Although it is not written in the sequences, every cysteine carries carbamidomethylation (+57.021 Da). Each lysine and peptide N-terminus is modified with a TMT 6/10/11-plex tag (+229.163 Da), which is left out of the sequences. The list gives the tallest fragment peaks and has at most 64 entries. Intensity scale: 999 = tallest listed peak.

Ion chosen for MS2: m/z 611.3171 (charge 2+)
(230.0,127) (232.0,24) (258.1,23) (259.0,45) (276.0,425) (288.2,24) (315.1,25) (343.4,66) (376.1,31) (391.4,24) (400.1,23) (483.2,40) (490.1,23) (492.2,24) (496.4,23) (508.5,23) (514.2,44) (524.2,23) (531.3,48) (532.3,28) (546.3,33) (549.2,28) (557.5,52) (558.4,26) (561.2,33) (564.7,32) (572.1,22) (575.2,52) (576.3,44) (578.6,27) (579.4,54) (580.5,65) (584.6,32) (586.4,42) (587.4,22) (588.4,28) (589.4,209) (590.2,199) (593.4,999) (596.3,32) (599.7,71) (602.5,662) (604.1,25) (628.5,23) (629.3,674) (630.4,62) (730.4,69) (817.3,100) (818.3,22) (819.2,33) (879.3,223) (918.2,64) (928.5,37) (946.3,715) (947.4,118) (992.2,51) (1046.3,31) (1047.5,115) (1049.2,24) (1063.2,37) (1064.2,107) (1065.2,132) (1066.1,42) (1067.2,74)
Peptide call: IGNDTSETR (0.99)
Molecular formula: C46[13C]4H85N14[15N]O20
Precursor mass error: -0.3 ppm
From protein: Protein-glutamine gamma-glutamyltransferase 2 (Tgm2, P21981)
Protein positions: 495-503
Protein's organism: Mus musculus
Measured neutral mass: 1220.620 Da
Specificity: one end was not made by the enzyme
Annotated peaks:
* 276.0 = y2
* 492.2 = y4
* 593.4 = y5
* 879.3 = y8
* 343.4 = b1
* 400.1 = b2
* 514.2 = b3
* 629.3 = b4
* 730.4 = b5
* 817.3 = b6
* 946.3 = b7
* 1047.5 = b8
* 258.1 = y2-H2O
* 575.2 = y5-H2O
* 496.4 = b3-H2O
* 928.5 = b7-H2O
* 602.5 = parent-H2O(2+)
* 630.4 = b4 M+1
* 818.3 = b6 M+1
* 947.4 = b7 M+1

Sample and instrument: The sample material stems from Mus musculus. Experimental condition: material: jejunal tissue. Digestion enzyme: trypsin. Instrument used: Orbitrap Fusion Lumos. Fragmentation used: CID. Fragment tolerance: 0.5 m/z.